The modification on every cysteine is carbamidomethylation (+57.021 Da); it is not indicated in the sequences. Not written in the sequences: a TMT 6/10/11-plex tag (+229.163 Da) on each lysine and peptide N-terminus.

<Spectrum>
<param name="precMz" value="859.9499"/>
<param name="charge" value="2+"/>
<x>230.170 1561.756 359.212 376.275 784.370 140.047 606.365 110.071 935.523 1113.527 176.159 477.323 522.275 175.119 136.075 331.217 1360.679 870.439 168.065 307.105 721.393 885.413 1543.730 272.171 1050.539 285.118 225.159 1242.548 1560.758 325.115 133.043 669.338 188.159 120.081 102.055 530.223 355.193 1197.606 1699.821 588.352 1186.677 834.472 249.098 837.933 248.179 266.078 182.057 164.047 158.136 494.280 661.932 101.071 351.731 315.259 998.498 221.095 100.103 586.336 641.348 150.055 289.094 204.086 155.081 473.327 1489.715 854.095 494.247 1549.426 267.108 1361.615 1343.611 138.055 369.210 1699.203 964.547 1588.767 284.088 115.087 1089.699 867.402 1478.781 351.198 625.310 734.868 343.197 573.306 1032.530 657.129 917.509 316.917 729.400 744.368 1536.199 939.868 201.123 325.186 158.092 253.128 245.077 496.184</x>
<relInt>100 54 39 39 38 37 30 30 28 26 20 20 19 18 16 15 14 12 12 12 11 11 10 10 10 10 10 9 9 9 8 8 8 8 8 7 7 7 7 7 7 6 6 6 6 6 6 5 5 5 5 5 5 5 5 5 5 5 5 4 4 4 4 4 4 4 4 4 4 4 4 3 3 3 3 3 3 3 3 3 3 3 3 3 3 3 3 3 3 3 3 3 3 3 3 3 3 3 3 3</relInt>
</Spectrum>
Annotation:
| m/z | ion |
|---|---|
| 102.055 | imm E |
| 120.081 | imm F |
| 136.075 | imm Y |
| 230.170 | cleaved tag |
| 331.217 | a1 |
| 359.212 | b1 |
| 376.275 | y1 |
| 477.323 | y2 |
| 494.280 | a2 |
| 522.275 | b2 |
| 588.352 | y3-H2O |
| 606.365 | y3 |
| 641.348 | a3 |
| 669.338 | b3 |
| 721.393 | y4 |
| 784.370 | b4 |
| 834.472 | y5 |
| 867.402 | b5-H2O |
| 885.413 | b5 |
| 917.509 | y6-H2O |
| 935.523 | y6 |
| 998.498 | b6 |
| 1032.530 | y7-H2O |
| 1050.539 | y7 |
| 1113.527 | b7 |
| 1197.606 | y8 |
| 1343.611 | b9 |
| 1360.679 | y9 |
Best match: EYFDTLDETK
Posterior probability: 99%
Calculated monoisotopic mass: 1717.8816 Da; Bonds covered: 9 of 9; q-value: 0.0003; Source protein: RNA helicase (NEMVEDRAFT_v1g95706, A7RWA7); Protein's organism: Nematostella vectensis; Precursor neutral mass: 1717.885 Da

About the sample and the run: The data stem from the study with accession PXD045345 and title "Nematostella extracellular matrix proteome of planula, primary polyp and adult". Sample from Nematostella vectensis. Conditions of this sample: material: decellularized mesoglea (extracellular matrix). Proteolysis was carried out with trypsin. Tandem mass spectra were obtained on Q Exactive.